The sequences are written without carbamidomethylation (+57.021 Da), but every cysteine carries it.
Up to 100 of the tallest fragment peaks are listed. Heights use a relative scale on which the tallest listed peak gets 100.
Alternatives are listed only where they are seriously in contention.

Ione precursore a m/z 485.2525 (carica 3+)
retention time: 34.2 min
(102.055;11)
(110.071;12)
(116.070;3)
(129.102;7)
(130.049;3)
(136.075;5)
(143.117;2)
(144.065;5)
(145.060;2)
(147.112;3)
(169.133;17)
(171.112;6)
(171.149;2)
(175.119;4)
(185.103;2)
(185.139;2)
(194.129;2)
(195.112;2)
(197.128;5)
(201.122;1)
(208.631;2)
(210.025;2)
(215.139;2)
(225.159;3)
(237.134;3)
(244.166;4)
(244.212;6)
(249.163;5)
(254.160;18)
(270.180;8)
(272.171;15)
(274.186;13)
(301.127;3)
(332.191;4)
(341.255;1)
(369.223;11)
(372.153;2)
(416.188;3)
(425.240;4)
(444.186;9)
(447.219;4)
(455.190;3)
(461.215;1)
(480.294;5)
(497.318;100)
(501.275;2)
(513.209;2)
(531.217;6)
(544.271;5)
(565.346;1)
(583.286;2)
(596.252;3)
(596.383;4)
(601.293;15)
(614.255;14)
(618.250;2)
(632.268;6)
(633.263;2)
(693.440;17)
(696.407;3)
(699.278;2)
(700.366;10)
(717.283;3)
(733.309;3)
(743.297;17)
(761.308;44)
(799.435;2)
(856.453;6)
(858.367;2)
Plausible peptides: {"(+42.01)-TYHSTEPVPRPK": "99%"}
Modifications: acetylation on the N-terminus
Share of listed intensity explained: 67%
Bond coverage: 9 of 11
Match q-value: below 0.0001
Protein match: Uncharacterized protein (RAM_11095, A0A9R0U7I8)
Residues: 2-13
Species: Amycolatopsis mediterranei
Observed mass: 1452.736 Da
Order not shown by the fragments: Y2-H3, P9-R10
Ion assignments: y1 (147.11); y2 (244.17); y4 (497.32); y4++ (249.16); y5 (596.38); y6 (693.44); b1 (144.07); b3 (444.19); b4 (531.22); b5 (632.27); b6 (761.31); b7 (858.37); y1-H2O (129.10); y4-NH3 (480.29); b4-H2O (513.21); b5-H2O (614.26); b6-H2O (743.30); b6-H2O++ (372.15); a1 (116.07); a3 (416.19); a6 (733.31); int PV-CO (169.13); int PV (197.13); int PR (254.16); int YH (301.13); int HSTE (455.19); immonium E (102.06); immonium H (110.07); immonium Y (136.08)

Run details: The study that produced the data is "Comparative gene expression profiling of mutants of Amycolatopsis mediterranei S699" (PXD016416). The sample material stems from Amycolatopsis mediterranei S699. The sample: material: cells. The peptides come from proteins digested with trypsin. Acquisition instrument: Q Exactive.